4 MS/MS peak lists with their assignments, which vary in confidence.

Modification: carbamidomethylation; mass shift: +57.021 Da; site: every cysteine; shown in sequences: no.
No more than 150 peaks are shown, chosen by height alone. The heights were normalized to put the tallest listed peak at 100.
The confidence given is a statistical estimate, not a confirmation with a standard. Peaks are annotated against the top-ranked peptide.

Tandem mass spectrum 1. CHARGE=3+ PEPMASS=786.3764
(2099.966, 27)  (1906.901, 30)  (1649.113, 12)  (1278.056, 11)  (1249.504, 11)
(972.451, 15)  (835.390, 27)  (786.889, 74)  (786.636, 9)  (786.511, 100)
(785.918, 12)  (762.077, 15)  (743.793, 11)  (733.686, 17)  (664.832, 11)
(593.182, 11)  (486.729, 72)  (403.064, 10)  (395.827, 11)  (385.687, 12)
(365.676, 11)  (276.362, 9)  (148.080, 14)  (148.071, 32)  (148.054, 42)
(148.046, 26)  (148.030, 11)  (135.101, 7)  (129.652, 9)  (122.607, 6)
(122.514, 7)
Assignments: y8 = 835.390, y9 = 972.451, y9(2+) = 486.729, y12(2+) = 664.832, y19 = 2099.966, y20(3+) = 733.686, y7-H2O(2+) = 365.676
ID: SAVGHEYVADVEKHSSQTDAAR, probability 60%; or something unlisted, probability 40%

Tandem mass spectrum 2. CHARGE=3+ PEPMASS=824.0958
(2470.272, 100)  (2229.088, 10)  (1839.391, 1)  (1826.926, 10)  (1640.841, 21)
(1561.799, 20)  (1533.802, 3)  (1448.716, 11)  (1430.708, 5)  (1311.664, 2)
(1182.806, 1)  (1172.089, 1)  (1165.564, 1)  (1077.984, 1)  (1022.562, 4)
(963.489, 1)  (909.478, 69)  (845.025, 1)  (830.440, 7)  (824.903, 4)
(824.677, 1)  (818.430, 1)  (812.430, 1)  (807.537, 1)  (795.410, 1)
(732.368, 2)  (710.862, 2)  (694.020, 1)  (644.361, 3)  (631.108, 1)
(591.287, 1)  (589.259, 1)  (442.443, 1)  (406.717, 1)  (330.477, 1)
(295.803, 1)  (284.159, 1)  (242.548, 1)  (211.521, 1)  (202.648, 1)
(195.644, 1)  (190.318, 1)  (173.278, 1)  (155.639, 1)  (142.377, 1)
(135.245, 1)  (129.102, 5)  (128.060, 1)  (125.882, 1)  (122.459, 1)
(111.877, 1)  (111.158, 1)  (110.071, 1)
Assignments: y7 = 812.430, y7(2+) = 406.717, y8 = 909.478, y9 = 1022.562, y15 = 1640.841, y16 = 1826.926, y17(2+) = 963.489, y20 = 2229.088, b6 = 644.361, b7 = 830.440, b12 = 1311.664, b13 = 1448.716, b14 = 1561.799, b13-H2O = 1430.708, a14 = 1533.802, parent = 2470.272, immonium H = 110.071
ID: KISSEVWPPAESHLPPESQPVR, probability 90%
Error: +0.1 ppm

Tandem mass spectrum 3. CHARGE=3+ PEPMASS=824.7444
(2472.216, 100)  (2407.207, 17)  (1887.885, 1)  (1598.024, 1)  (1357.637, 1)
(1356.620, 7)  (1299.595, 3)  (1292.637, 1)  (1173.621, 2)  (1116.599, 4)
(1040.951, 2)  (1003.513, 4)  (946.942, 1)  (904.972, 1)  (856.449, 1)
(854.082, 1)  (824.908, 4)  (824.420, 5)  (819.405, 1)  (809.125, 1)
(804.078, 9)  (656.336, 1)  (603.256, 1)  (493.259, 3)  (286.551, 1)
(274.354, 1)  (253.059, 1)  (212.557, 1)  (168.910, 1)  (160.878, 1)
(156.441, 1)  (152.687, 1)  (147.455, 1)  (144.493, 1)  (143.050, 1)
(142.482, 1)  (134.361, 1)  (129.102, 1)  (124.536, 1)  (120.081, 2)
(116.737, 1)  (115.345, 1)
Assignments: y12 = 1299.595, y13 = 1356.620, b6 = 656.336, b8 = 856.449, b9 = 1003.513, b10 = 1116.599, b11 = 1173.621, y1-H2O = 129.102, b9-H2O(2+) = 493.259, parent = 2472.216, immonium F = 120.081
ID: RLAAEDVTFIGPDTHAIQAM[Oxidation]GDK, probability 60%; or something unlisted, probability 40%

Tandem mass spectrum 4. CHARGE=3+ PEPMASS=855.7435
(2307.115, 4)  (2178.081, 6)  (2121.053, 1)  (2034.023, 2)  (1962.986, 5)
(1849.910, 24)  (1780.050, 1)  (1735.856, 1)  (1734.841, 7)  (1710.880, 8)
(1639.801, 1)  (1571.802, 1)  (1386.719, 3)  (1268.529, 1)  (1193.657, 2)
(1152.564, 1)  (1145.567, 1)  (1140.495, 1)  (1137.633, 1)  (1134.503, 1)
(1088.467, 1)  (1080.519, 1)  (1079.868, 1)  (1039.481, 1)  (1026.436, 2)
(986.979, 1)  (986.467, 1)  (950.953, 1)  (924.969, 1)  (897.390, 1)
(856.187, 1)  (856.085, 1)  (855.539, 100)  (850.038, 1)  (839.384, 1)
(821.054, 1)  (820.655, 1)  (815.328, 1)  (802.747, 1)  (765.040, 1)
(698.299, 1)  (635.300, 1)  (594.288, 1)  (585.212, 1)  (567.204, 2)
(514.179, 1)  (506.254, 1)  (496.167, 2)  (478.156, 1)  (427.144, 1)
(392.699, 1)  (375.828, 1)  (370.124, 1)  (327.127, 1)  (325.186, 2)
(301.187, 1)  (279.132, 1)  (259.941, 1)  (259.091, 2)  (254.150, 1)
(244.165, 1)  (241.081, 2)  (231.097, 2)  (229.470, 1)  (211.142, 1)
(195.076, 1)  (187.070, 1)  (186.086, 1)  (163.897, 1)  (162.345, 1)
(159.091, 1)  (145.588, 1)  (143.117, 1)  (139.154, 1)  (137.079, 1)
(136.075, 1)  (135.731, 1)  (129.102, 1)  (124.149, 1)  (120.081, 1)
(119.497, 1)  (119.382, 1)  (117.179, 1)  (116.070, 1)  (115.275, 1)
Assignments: y1 = 116.070, y2 = 279.132, y5 = 594.288, y15 = 1849.910, y16 = 1962.986, y17 = 2034.023, y18 = 2121.053, y19 = 2178.081, y20 = 2307.115, b2 = 259.091, b17(2+) = 986.467, y14-H2O = 1734.841, b2-H2O = 241.081, b3-H2O = 370.124, b4-H2O = 427.144, b5-H2O = 514.179, b6-H2O = 585.212, b7-H2O = 698.299, a2 = 231.097, EG internal = 187.070, IP internal = 211.142, immonium F = 120.081, immonium Y = 136.075, immonium Y isotope = 137.079, y14-H2O isotope = 1735.856
ID: EEEGSAIPIQEDYRKPEPAFYP, probability 90%
Error: +0.6 ppm

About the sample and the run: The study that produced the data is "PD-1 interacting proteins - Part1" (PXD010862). In terms of species, the sample is from Mus musculus. Short-term expanded CD4+ T cells were lysed in n-dodecyl-β-maltoside buffer. Affinity purification was on Strep-Tactin beads with D-biotin elution, then tryptic digestion. Analysis was on an Orbitrap Fusion Lumos using DDA HCD for the spectral library and SWATH-MS for quantification. Protease for the digest: trypsin. Mass spectrometer used: Orbitrap Fusion Lumos. Multiply charged fragments may be listed at their singly charged m/z, since the data were charge-deconvoluted.